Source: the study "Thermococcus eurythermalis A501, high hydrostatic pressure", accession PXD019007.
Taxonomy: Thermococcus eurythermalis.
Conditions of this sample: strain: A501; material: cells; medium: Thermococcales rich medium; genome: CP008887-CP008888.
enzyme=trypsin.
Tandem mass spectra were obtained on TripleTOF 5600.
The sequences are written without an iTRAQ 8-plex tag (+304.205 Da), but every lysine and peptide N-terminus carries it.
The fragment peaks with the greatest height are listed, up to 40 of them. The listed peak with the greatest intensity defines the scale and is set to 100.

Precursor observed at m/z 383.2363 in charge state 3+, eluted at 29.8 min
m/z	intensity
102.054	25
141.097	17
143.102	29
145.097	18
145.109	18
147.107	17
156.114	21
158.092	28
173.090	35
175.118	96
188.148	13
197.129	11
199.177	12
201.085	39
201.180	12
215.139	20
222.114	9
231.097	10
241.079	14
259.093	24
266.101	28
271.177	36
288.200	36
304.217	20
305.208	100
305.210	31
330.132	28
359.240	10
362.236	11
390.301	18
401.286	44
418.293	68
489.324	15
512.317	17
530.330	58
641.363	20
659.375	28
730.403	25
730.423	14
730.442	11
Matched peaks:
m/z 175.118: y1
m/z 288.200: y2
m/z 401.286: y3
m/z 530.330: y4
m/z 659.375: y5
m/z 730.403: y6
m/z 418.293: b1
m/z 158.092: y1-NH3
m/z 271.177: y2-NH3
m/z 512.317: y4-H2O
m/z 641.363: y5-H2O
m/z 390.301: a1
m/z 173.090: int(AE-CO)
m/z 201.085: int(AE)
m/z 231.097: int(EE-CO)
m/z 241.079: int(EE-H2O)
m/z 259.093: int(EE)
m/z 102.054: imm. E
m/z 305.210: intact tag
Peptide matches:
#1 IAEEILR, 0.99
Modified residues: only the fixed ones | Chemical formula: C44[13C]7H90N13[15N]O15 | Calculated monoisotopic mass: 1146.6915 Da | Error: -3.9 ppm | Matched intensity: 60% | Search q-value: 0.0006 | Source protein: ATPase (TEU_10140, A0A097QW06)